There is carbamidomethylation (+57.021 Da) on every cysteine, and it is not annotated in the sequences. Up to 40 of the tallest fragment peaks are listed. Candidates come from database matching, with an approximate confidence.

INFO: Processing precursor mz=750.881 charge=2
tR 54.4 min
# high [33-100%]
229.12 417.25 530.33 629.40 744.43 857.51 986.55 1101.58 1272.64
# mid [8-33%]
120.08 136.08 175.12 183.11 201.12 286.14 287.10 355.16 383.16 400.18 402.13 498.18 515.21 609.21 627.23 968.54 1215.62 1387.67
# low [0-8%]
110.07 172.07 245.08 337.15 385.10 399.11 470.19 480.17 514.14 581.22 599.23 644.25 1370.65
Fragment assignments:
- 175.12: y(1) +R
- 417.25: y(3) +LE
- 530.33: y(4) +L
- 629.40: y(5) +V
- 744.43: y(6) +D
- 857.51: y(7) +L
- 986.55: y(8) +E
- 1101.58: y(9) +D
- 1215.62: y(10) +N
- 1272.64: y(11) +G
- 1387.67: y(12) +D
- 229.12: b(2) +LD
- 286.14: b(3) +G
- 400.18: b(4) +N
- 515.21: b(5) +D
- 644.25: b(6) +E
- 968.54: y(8)-H2O
- 1370.65: y(12)-NH3
- 383.16: b(4)-NH3
- 498.18: b(5)-NH3
- 627.23: b(6)-NH3
- 201.12: a(2)
- 172.07: GN internal
- 245.08: DE internal
- 287.10: DGN internal
- 402.13: DGND internal
Best hit: LDGNDELDVLLER
Estimated probability: 0.99
Modified residues: none
Formula: C63H105N17O25
Theoretical neutral mass: 1499.7468 Da
Share of listed intensity explained: 87%
Cleavages seen: 11 of 12
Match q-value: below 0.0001
Species: Cupriavidus necator
Measured neutral mass: 1499.747 Da

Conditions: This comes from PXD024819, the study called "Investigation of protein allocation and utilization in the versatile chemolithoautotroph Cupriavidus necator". The sample material stems from Cupriavidus necator H16. Experimental condition: strain: H16 (DSM 428); genome: GCA_000009285.2; material: whole cells; setting: chemostat steady state; medium: minimal medium, ammonium limitation (fructose carbon source); dilution rate: 0.25 per hour. Cleaved with trypsin. The measurements used Q Exactive HF as the mass spectrometer and HCD for fragmentation.